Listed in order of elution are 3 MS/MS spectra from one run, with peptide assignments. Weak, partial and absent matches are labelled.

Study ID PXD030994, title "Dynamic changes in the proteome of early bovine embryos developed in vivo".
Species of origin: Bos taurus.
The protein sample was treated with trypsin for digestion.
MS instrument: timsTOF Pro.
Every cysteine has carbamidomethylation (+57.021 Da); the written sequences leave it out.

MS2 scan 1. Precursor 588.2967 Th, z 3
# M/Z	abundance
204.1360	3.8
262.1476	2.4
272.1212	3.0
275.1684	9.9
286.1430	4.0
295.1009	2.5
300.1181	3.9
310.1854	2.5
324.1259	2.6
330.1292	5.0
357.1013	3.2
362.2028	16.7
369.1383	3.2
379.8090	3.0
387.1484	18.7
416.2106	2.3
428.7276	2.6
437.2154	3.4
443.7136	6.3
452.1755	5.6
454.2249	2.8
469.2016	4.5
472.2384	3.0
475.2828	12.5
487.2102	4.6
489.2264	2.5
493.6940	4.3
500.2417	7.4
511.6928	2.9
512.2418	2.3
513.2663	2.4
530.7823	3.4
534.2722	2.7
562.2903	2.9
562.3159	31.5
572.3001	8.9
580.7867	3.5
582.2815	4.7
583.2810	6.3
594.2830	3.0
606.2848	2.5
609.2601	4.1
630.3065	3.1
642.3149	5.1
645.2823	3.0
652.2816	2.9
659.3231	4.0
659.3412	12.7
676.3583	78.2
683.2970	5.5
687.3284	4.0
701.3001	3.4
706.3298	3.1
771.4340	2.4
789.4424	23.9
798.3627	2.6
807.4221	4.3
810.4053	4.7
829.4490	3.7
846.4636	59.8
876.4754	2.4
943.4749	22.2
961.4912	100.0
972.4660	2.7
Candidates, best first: unassigned

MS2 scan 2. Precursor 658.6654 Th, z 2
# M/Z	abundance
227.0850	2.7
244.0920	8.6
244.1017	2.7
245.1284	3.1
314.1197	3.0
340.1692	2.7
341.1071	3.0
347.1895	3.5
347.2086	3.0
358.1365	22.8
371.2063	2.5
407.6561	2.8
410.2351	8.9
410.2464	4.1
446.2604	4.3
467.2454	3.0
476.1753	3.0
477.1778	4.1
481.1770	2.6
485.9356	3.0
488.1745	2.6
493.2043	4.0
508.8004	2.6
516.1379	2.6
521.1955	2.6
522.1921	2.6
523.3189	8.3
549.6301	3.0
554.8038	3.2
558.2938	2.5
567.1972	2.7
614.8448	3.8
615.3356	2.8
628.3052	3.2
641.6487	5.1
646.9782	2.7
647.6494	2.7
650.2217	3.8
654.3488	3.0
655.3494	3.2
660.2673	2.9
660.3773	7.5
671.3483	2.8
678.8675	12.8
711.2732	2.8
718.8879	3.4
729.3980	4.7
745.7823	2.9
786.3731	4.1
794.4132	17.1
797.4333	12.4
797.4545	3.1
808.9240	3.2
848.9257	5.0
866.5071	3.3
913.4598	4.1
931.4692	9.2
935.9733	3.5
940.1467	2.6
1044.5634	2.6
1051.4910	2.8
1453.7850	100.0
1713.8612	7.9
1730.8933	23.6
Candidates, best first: unknown

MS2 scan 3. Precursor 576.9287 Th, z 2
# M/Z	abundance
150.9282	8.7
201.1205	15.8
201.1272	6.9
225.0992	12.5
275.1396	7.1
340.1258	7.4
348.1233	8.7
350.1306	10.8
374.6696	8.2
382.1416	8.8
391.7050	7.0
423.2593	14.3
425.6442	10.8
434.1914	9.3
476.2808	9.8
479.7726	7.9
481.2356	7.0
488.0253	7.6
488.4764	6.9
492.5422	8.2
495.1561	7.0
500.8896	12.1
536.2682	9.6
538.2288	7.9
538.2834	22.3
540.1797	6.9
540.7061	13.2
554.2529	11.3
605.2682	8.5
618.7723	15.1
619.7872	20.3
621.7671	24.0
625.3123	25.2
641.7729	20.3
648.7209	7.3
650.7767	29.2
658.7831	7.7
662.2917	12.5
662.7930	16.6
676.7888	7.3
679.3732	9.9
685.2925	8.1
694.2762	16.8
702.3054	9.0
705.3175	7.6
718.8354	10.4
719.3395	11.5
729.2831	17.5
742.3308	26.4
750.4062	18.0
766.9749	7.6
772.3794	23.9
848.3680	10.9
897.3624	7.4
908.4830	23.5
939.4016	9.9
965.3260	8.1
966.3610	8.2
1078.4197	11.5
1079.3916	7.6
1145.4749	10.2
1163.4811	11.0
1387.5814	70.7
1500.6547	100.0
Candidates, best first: not identified